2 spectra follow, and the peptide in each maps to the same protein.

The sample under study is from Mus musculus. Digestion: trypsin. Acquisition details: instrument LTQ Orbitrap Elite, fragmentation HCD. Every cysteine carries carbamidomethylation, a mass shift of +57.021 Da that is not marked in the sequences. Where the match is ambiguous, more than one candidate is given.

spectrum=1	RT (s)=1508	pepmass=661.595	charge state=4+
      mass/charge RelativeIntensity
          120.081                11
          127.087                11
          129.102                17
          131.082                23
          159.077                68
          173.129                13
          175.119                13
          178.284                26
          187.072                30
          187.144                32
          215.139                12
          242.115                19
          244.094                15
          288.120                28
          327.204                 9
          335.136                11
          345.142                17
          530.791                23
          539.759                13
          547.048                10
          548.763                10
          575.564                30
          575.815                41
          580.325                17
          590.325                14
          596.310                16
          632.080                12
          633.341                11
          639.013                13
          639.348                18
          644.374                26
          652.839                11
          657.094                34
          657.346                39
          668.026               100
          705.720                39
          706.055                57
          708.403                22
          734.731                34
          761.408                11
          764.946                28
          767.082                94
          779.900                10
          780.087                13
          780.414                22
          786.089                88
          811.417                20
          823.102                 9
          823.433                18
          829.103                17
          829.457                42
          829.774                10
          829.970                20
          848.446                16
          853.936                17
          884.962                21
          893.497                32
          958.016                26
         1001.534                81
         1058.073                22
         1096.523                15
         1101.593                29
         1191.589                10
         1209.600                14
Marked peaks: {"a2": 131.082, "b2": 159.077, "y1": 175.119, "internal GE": 187.072, "internal GPS": 242.115, "internal GEG": 244.094, "b3": 288.120, "b4": 345.142, "y9 2+": 530.791, "y10 2+": 580.325, "y16 3+": 639.013, "y16 3+ iso1": 639.348, "y11 2+": 644.374, "precursor-H2O 4+": 657.094, "precursor-NH3 4+": 657.346, "y17 3+": 668.026, "y18 3+": 705.720, "y18 3+ iso1": 706.055, "y12 2+": 708.403, "y19 3+": 734.731, "y13 2+": 764.946, "y20 3+": 767.082, "y21 3+": 786.089, "y22 3+": 829.103, "y15 2+": 893.497, "y16 2+": 958.016, "y17 2+": 1001.534, "y18 2+": 1058.073, "y19 2+": 1101.593}
Leading candidate: TGEGPSLSEQELQKVSTGLEELRR
ID confidence: confident, 99%

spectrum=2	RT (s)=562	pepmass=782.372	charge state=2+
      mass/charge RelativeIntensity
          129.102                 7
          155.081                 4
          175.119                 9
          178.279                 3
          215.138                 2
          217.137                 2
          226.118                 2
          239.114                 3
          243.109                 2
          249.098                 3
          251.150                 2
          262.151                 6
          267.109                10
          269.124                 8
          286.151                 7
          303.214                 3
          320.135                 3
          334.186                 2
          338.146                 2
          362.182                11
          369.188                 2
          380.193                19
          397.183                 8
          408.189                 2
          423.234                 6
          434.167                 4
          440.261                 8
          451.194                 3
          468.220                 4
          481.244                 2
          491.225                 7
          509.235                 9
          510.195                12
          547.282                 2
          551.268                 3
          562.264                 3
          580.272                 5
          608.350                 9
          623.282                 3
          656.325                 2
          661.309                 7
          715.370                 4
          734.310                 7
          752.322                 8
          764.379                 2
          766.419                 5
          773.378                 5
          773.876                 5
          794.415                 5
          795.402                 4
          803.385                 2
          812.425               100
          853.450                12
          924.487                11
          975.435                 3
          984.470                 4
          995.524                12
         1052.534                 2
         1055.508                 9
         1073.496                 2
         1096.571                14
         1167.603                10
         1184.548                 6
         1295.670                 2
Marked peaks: {"y1": 175.119, "a2": 215.138, "internal PAG": 226.118, "internal HE-CO": 239.114, "internal HE-H2O": 249.098, "internal IH": 251.150, "y2": 262.151, "internal HE": 267.109, "internal HEA-H2O": 320.135, "internal HEA": 338.146, "b3-H2O": 362.182, "b3": 380.193, "b4-H2O": 491.225, "b4": 509.235, "y5": 547.282, "b5-H2O": 562.264, "b5": 580.272, "y13 2+": 661.309, "y7": 715.370, "b7-H2O": 734.310, "b7": 752.322, "y8-H2O": 794.415, "y8-NH3": 795.402, "y8": 812.425, "y10": 984.470, "y11": 1055.508, "y12": 1184.548}
Leading candidate: EIHEAGDPPAGVESR
ID confidence: confident, 99%

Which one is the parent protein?
Testis-specific serine kinase substrate (Tsks, O54887).

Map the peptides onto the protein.
EIHEAGDPPAGVESR (14-28), TGEGPSLSEQELQKVSTGLEELRR (302-325).

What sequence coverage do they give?
39 of 585 amino acid residues (7%).